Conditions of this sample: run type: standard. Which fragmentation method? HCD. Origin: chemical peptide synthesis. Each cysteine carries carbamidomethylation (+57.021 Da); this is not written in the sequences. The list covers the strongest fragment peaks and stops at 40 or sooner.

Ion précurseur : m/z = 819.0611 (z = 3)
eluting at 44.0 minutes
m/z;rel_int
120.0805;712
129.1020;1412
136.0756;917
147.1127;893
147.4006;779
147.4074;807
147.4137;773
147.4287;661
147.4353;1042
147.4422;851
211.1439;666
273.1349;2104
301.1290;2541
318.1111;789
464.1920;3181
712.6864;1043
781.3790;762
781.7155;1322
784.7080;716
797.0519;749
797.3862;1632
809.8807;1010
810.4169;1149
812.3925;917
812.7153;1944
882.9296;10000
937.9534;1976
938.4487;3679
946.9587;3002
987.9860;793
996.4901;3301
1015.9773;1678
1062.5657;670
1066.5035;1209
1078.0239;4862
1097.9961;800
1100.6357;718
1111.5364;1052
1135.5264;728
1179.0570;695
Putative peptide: NWYVQPCCALTGEGLAQGFRK
ID confidence: very likely, 90%
Other candidates: n/a
Elemental formula: C108H163N31O31S2; Error: +1.7 ppm; Matched intensity: 62%; Bonds covered: 6 of 20; Residues whose order the peaks leave open: N1-W2, P6-T11, G12-R20
Fragment ions: immonium F at 120.0805 | y1-H2O at 129.1020 | immonium Y at 136.0756 | y1 at 147.1127 | a2 at 273.1349 | b2 at 301.1290 | b3 at 464.1920 | y16²⁺ at 882.9296 | y17-H2O²⁺ at 937.9534 | y17-NH3²⁺ at 938.4487 | y17²⁺ at 946.9587 | y18-NH3²⁺ at 987.9860 | y18²⁺ at 996.4901 | y10 at 1062.5657 | y19²⁺ at 1078.0239